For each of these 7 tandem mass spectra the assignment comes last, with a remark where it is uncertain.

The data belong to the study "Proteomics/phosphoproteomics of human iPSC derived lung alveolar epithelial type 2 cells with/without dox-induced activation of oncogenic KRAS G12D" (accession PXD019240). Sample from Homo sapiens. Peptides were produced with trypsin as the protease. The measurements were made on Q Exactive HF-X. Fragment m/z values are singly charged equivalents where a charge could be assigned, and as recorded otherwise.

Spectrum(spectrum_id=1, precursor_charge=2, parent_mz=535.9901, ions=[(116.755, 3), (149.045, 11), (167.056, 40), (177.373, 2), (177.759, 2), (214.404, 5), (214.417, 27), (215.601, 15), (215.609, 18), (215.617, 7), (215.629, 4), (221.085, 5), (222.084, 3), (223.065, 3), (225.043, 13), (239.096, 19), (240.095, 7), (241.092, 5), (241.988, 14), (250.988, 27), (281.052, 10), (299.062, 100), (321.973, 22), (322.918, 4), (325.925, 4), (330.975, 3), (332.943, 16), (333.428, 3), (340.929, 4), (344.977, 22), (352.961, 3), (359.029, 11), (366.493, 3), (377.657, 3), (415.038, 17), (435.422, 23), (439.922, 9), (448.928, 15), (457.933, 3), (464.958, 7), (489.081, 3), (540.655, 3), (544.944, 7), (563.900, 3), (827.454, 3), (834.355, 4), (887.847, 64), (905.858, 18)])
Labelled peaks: none
Candidate: unidentified

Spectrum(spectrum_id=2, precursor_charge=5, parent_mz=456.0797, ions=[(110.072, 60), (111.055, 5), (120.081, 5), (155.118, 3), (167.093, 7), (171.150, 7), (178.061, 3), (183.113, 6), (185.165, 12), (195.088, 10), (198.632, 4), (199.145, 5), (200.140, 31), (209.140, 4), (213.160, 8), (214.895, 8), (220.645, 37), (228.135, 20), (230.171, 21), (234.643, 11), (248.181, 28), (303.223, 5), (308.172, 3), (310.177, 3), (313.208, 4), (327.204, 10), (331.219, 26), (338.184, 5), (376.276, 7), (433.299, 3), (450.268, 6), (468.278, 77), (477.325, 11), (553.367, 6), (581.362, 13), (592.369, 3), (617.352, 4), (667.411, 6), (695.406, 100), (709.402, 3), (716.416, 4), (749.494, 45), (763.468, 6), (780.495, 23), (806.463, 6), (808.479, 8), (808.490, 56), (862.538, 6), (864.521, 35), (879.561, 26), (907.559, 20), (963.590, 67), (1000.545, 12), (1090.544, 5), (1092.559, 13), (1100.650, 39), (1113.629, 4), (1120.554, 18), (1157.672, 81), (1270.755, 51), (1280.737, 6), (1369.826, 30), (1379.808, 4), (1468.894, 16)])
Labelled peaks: none
Candidate: unassigned

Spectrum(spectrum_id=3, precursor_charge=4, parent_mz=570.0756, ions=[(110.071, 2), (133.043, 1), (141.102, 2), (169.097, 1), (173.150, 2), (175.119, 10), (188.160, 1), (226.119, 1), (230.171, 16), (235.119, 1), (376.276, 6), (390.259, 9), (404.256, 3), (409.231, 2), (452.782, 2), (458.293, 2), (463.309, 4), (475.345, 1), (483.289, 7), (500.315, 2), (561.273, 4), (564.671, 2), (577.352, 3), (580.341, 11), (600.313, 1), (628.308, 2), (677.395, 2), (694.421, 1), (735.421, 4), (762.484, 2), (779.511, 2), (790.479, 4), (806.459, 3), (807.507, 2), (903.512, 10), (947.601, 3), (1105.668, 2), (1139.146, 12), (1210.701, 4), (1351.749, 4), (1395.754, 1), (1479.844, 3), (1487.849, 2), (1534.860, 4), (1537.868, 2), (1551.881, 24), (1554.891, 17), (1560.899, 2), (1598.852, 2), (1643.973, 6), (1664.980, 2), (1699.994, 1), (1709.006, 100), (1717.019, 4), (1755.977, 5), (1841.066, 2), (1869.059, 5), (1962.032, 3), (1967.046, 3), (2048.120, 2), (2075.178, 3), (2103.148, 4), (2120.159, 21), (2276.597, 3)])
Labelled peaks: [(110.07, "imm H"), (175.12, "y1"), (230.17, "intact tag"), (409.23, "y3"), (561.27, "b3"), (1139.15, "p^2"), (1699.99, "y10-NH3"), (1717.02, "y10"), (1755.98, "b9"), (1841.07, "a10"), (1869.06, "b10")]
Candidate: [TMT6plex]-SEDSK[TMT6plex]ETYK[TMT6plex]LPHR
Estimated probability: 90%
Matched intensity: 17%; Bond coverage: 4 of 12; Protein match: Class E basic helix-loop-helix protein 40 (BHLHE40, O14503); Position in protein: 46-58; Residues the ladder does not order: S1-D3, S4-K9, P11-H12

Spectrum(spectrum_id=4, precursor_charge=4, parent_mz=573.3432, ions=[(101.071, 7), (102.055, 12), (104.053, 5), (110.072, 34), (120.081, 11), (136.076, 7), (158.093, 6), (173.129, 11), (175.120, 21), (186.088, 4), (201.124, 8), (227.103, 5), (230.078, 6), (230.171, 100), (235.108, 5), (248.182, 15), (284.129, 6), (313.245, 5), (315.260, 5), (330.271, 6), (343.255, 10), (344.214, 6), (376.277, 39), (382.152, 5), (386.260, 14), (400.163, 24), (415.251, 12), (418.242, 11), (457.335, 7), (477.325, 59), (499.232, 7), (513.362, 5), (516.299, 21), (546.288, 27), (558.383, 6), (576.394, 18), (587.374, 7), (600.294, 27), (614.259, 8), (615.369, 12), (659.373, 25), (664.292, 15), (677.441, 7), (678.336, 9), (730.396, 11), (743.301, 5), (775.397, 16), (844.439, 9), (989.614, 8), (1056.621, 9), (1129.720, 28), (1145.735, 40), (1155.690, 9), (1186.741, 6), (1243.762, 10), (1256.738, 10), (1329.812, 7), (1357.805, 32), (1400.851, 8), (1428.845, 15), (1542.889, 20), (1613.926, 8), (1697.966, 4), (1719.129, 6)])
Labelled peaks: [(104.05, "imm M"), (230.17, "intact tag"), (344.21, "b1"), (376.28, "y1"), (415.25, "b2"), (477.33, "y2"), (546.29, "b3"), (558.38, "y3-H2O"), (576.39, "y3"), (659.37, "b4"), (677.44, "y4"), (1129.72, "b6"), (1186.74, "b7"), (1243.76, "b8"), (1329.81, "a9"), (1357.81, "b9"), (1400.85, "a10"), (1428.85, "b10"), (1542.89, "b11"), (1613.93, "b12")]
Candidate: [TMT6plex]-NAMLIK[TMT6plex]GGNANATVTK[TMT6plex]
Estimated probability: 99%
Matched intensity: 48%; Bond coverage: 14 of 15; Protein match: Ribosome production factor 2 homolog (RPF2, Q9H7B2); Position in protein: 32-47; Residues the ladder does not order: I5-K6

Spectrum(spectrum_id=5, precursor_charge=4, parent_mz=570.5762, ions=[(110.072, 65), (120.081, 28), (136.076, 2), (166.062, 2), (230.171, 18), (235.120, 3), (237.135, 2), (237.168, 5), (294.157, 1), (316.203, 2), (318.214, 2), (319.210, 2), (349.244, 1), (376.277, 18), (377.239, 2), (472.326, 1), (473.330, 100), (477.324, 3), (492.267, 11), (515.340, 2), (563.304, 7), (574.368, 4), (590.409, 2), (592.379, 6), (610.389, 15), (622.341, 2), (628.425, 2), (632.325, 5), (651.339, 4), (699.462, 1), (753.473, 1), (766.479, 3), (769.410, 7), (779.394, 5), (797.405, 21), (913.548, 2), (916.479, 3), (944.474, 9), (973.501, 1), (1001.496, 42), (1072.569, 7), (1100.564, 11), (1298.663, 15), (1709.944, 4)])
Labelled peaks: [(136.08, "imm Y"), (230.17, "intact tag"), (376.28, "y1"), (377.24, "y4^2"), (477.32, "y2"), (515.34, "b3"), (590.41, "y3"), (628.43, "b4"), (699.46, "b5"), (753.47, "y4")]
Candidate: [TMT6plex]-AITIANQTNC[Carbamidomethyl]PLYITK[TMT6plex]
Estimated probability: 90%
Matched intensity: 12%; Bond coverage: 7 of 15; Protein match: Dihydropyrimidinase-related protein 2 (DPYSL2, Q16555); Position in protein: 239-254; Residues the ladder does not order: A1-T3, N6-L12

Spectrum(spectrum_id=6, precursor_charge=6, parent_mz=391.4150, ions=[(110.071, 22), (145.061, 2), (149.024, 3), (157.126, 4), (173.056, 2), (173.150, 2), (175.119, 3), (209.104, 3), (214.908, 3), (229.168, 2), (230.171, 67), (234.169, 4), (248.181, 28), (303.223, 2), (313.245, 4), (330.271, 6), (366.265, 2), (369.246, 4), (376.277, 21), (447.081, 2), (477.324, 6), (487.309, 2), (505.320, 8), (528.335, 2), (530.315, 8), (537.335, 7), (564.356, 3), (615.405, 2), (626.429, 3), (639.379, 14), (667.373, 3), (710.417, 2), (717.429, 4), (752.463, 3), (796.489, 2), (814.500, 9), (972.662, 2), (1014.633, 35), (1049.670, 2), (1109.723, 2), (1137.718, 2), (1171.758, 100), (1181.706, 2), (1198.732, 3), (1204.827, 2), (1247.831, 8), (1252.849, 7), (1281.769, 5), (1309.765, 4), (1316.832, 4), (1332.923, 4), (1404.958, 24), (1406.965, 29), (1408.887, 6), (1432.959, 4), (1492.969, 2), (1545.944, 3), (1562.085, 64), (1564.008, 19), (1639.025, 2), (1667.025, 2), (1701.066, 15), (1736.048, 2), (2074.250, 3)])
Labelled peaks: [(110.07, "imm H"), (230.17, "intact tag"), (376.28, "y1"), (477.32, "y2"), (487.31, "a3"), (505.32, "b5^2"), (564.36, "y3"), (1049.67, "y5"), (1181.71, "b7"), (1316.83, "y8-H2O")]
Candidate: [TMT6plex]-LGDK[TMT6plex]HATLQK[TMT6plex]STK[TMT6plex]
Estimated probability: 90%
Matched intensity: 22%; Bond coverage: 6 of 12; Protein match: Transcription intermediary factor 1-beta (TRIM28, Q13263); Position in protein: 263-275; Residues the ladder does not order: L1-H5, A6-T7, Q9-K10

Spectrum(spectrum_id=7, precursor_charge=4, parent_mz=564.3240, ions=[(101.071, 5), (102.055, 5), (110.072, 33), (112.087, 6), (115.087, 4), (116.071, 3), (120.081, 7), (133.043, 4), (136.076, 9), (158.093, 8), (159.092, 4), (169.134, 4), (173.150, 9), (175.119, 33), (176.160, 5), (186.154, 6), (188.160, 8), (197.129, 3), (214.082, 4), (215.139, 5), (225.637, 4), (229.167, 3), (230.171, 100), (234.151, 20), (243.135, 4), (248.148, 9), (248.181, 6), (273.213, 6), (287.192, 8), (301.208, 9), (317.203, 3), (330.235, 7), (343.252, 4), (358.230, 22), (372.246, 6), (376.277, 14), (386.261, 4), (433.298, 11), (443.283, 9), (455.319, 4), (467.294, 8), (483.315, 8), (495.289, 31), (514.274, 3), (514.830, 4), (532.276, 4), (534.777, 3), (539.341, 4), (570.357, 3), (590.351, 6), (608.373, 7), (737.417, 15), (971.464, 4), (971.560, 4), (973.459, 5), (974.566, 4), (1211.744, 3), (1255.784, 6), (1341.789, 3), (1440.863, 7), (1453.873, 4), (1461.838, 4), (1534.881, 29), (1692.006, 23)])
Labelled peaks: [(101.07, "imm Q"), (102.06, "imm E"), (110.07, "imm H"), (112.09, "imm R-NH3"), (158.09, "y1-NH3"), (175.12, "y1"), (230.17, "intact tag"), (248.15, "b2^2"), (330.24, "a1"), (358.23, "b1"), (467.29, "a2"), (495.29, "b2"), (514.27, "y4-CH4SO"), (608.37, "b3"), (737.42, "b4"), (1211.74, "y8-CH4SO"), (1453.87, "y10-CH4SO")]
Candidate: [TMT6plex]-QHLEIELK[TMT6plex]QVM[Oxidation]QQR
Estimated probability: 90%
Matched intensity: 49%; Bond coverage: 5 of 13; Protein match: Desmoplakin (DSP, P15924); Position in protein: 1289-1302; Residues the ladder does not order: I5-Q13